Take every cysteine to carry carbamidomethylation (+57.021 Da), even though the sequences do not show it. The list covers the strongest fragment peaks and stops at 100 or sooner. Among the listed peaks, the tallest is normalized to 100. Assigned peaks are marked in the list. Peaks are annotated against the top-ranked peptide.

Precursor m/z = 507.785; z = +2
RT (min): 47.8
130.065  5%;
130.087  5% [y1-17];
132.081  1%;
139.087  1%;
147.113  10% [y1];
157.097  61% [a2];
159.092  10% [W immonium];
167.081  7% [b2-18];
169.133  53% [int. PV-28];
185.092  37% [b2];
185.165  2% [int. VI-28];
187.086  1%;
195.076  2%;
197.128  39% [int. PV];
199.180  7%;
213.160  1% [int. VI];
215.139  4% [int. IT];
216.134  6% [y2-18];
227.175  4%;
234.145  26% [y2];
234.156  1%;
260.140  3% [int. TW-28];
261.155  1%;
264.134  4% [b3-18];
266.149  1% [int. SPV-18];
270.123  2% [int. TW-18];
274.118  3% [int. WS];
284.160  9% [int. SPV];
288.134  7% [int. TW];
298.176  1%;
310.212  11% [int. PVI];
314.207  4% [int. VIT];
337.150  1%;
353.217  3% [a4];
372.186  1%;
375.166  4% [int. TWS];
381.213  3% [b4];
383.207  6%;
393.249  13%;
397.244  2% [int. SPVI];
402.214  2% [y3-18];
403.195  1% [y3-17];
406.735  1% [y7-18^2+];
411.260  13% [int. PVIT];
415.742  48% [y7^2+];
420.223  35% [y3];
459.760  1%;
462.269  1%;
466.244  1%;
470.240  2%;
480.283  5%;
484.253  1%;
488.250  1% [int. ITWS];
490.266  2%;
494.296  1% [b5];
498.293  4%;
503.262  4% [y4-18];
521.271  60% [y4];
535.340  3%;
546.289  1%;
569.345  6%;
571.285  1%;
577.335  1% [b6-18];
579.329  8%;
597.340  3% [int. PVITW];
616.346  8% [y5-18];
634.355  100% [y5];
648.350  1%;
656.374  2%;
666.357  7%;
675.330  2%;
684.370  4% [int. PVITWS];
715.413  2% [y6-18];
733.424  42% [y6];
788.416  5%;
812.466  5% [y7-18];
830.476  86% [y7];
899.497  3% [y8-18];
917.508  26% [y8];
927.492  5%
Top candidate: PSPVITWSK (confidence 0.99)
Modified residues: none; Molecular formula: C48H75N11O13; Calculated mass: 1013.5546 Da; Cleavages seen: 8 of 8; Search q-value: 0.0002

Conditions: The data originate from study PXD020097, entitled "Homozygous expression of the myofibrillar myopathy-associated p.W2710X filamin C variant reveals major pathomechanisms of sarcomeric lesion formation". Organism: Mus musculus. The digest was prepared with trypsin. The instrument in this experiment was Q Exactive.